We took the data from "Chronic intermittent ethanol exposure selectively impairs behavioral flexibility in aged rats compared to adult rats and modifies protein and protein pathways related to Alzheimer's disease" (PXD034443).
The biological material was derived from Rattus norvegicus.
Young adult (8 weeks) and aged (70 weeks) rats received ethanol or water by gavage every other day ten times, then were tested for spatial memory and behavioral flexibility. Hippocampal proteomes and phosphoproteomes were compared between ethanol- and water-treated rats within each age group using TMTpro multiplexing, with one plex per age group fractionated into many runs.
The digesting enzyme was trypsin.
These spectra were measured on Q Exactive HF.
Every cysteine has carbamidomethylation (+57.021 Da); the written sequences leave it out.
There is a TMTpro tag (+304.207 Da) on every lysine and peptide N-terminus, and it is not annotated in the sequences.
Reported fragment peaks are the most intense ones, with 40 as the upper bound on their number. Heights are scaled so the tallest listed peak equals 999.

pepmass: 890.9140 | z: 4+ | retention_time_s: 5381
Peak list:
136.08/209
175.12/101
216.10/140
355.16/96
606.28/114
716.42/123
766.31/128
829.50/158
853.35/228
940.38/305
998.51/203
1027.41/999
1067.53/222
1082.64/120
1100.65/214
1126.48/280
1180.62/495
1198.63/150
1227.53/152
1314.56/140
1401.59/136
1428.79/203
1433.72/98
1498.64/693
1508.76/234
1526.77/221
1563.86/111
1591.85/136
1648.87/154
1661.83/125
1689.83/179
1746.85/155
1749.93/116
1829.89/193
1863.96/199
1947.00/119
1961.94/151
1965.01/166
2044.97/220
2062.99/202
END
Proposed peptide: RWS[Phospho]LASLPSSGYGTNTPSSTVSSSCSSQER
Probability correct: 0.99
Also possible: none found
Formula: C138[13C]7H232N41[15N]2O57PS
Precursor error: +1.6 ppm
Bond coverage: 17 of 29
Measured neutral mass: 3559.627 Da
Stretches of unproven order: R1-A5, S6-L7, P8-G11, T14-N15, S26-E29
Peaks accounted for: 136.08 = Y immonium | 175.12 = y1 | 216.10 = int. TN | 606.28 = y5 | 716.42 = b3-H3PO4 | 766.31 = y6 | 829.50 = b4-H3PO4 | 853.35 = y7 | 940.38 = y8 | 998.51 = b5 | 1027.41 = y9 | 1067.53 = b6-H2O | 1100.65 = b7-H3PO4 | 1126.48 = y10 | 1180.62 = b7-H2O | 1198.63 = b7 | 1227.53 = y11 | 1314.56 = y12 | 1401.59 = y13 | 1428.79 = b11-H3PO4 | 1498.64 = y14 | 1508.76 = b11-H2O | 1526.77 = b11 | 1591.85 = b12-H3PO4 | 1648.87 = b13-H3PO4 | 1661.83 = a12 | 1689.83 = b12 | 1746.85 = b13 | 1749.93 = b14-H3PO4 | 1829.89 = b14-H2O | 1863.96 = b15-H3PO4 | 1961.94 = b15 | 1965.01 = b16-H3PO4 | 2044.97 = b16-H2O | 2062.99 = b16